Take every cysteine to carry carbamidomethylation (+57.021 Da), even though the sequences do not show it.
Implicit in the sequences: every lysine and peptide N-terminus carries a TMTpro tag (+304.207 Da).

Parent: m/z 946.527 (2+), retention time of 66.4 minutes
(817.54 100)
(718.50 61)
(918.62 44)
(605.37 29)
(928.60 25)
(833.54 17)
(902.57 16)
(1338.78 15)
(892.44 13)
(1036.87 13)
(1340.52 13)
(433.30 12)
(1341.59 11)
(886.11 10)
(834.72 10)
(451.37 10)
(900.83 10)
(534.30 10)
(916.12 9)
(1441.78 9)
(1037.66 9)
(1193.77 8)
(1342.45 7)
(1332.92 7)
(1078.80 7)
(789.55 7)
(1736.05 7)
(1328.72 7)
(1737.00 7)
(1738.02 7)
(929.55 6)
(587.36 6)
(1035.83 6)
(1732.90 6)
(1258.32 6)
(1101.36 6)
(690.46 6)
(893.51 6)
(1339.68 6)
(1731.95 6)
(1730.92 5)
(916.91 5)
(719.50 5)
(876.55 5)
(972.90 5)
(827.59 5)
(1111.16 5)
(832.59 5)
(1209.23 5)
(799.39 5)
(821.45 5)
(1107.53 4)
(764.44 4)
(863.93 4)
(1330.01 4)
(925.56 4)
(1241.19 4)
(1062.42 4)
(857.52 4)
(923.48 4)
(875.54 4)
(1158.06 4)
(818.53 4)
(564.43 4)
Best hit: SSACFTLQELK - very likely, 90%
Modified residues: only the fixed ones; Monoisotopic mass: 1891.0370 Da; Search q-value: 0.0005; Protein: Ran GTPase-activating protein 1 (RANGAP1, P46060); Residues: 138-148; Protein's organism: Homo sapiens; Order not shown by the fragments: S1-F5, T6-L7, Q8-E9
Marked peaks: 433.30 = y1-H2O | 451.37 = y1 or a2 | 564.43 = y2 | 821.45 = y4 | 857.52 = b5 | 1035.83 = y6 | 1328.72 = b9 | 1441.78 = b10

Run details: The sample under study is from Homo sapiens. The peptides result from digestion with trypsin. For these measurements the instrument was Orbitrap Eclipse and fragmentation was done by CID. Fragment tolerance: 0.5 m/z.